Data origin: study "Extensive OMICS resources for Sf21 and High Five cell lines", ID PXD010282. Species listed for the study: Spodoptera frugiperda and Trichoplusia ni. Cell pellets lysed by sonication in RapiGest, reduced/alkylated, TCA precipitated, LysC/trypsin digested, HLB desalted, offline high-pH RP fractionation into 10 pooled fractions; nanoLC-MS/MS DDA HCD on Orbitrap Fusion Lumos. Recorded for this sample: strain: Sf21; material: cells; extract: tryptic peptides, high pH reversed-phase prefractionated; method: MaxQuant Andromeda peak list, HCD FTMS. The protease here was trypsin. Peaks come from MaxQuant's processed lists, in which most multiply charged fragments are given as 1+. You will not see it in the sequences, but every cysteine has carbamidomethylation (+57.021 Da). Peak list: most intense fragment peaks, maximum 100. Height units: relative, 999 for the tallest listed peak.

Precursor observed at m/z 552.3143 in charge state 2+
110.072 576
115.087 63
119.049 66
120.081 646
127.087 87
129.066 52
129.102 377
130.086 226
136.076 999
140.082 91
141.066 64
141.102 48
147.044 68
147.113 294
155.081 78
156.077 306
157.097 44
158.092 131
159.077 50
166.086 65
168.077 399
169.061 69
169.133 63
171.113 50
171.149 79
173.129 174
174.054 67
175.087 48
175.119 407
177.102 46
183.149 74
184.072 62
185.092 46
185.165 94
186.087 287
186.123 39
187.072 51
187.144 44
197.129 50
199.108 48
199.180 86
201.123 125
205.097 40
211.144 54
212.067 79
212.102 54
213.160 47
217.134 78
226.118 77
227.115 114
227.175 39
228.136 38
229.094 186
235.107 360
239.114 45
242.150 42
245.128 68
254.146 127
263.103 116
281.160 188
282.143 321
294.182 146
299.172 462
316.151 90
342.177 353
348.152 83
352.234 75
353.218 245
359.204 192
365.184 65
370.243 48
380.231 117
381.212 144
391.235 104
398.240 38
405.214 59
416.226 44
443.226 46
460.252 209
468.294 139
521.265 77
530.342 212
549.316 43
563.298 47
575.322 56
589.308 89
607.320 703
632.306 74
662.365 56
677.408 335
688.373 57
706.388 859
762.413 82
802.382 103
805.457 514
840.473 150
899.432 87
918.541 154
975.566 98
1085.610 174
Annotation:
175.12  y1
359.20  y3
460.25  y4
607.32  y5
706.39  y6
805.46  y7
918.54  y8
975.57  y9
186.09  b2
299.17  b3
398.24  b4
342.18  y3-NH3
443.23  y4-NH3
589.31  y5-H2O
688.37  y6-H2O
168.08  b2-H2O
169.06  b2-NH3
281.16  b3-H2O
282.14  b3-NH3
380.23  b4-H2O
381.21  b4-NH3
158.09  a2
370.24  a4
157.10  internal-PS-CO
171.11  internal-GL
185.09  internal-PS
185.17  internal-LV-CO
199.11  internal-TP
213.16  internal-LV
120.08  imm(F)
Match: QGLVVFTPSR 0.99
Mods: none
Error: +0.5 ppm
Neutral mass: 1102.614 Da